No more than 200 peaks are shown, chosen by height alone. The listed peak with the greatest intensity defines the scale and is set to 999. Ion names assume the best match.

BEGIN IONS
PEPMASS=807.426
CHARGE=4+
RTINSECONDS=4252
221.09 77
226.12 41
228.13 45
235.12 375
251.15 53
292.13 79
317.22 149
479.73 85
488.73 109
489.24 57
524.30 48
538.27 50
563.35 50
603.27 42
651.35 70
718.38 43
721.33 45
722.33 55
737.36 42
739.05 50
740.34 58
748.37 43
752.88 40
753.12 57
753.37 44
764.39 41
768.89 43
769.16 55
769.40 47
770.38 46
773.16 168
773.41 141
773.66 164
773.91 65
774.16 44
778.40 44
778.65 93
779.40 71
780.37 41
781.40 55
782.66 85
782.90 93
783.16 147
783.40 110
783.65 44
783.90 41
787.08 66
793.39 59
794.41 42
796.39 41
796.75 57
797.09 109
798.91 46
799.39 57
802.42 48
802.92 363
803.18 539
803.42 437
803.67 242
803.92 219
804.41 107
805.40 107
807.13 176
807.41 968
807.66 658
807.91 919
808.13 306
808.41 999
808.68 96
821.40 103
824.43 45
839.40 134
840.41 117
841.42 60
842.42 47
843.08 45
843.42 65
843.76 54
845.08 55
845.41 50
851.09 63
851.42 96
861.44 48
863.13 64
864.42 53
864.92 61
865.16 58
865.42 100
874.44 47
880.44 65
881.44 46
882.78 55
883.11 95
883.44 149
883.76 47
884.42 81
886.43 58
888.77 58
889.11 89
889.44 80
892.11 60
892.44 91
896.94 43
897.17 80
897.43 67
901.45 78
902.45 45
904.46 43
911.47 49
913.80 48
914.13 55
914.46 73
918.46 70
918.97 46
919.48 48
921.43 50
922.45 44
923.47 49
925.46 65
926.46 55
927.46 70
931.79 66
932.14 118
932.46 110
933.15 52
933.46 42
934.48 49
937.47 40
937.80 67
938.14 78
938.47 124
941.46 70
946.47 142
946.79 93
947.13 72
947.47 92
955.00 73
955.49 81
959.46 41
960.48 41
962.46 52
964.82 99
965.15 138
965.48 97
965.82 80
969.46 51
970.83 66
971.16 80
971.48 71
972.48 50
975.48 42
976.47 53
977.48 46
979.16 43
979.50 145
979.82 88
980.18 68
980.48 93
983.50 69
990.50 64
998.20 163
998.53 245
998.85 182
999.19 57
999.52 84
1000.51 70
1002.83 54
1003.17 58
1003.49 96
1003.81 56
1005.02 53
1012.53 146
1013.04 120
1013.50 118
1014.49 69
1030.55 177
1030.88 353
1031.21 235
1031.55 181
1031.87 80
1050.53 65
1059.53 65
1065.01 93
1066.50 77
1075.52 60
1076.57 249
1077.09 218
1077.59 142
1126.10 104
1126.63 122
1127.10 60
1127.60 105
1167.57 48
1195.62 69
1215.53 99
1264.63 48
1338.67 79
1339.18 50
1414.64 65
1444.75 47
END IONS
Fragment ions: b2 = 235.12, internal-GSF = 292.13, y3 = 317.22, b9-H2O^2 = 479.73, b9^2 = 488.73, b9^2+i = 489.24, b10^2 = 538.27, y5 = 563.35, internal-PGSFDV = 603.27, b7-H2O = 722.33, b7 = 740.34, y29^4 = 773.16, y29^4+i = 773.41, y29^4+2i = 773.66, y29^4+3i = 773.91, y22^3 = 796.75, y22^3+i = 797.09, prec-H2O^4 = 802.92, prec-NH3^4 = 803.18, prec-NH3^4+i = 803.42, prec-NH3^4+2i = 803.67, prec-NH3^4+3i = 803.92, b8-H2O = 821.40, b8 = 839.40, b8+i = 840.41, b8+2i = 841.42, b8+3i = 842.42, b24^3 = 851.09, b24^3+i = 851.42, b25^3 = 888.77, b25^3+i = 889.11, b25^3+2i = 889.44, y17^2 = 919.48, y18^2 = 955.00, b27^3 = 970.83, b27^3+i = 971.16, b9 = 976.47, b9+i = 977.48, y27^3 = 979.16, y27^3+i = 979.50, y28^3 = 998.20, y19^2 = 1012.53, y19^2+i = 1013.04, y29^3 = 1030.55, b10 = 1075.52, y20^2 = 1076.57, y21^2 = 1126.10
Peptide call: HPGSFDVVHVKDANGNSFATRLSNIFVIGK
Match probability: 0.90
Calculated mass: 3225.6683 Da
Share of listed intensity explained: 29%
Bonds covered: 13 of 29
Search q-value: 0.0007
Protein match: Small ribosomal subunit protein eS4 (Rps4x, P62702)
Species: Mus musculus

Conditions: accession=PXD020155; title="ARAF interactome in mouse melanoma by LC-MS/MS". Organism: Mus musculus. Experimental condition: strain: NRAS-mutated mouse melanoma cells; material: cultured melanoma cells; medium: HAM F-12 with 10% fetal bovine serum; extract: anti-ARAF immunoprecipitation, on-bead tryptic digest. The proteins had been digested by trypsin. The measurements used Q Exactive HF-X as the mass spectrometer and HCD for fragmentation.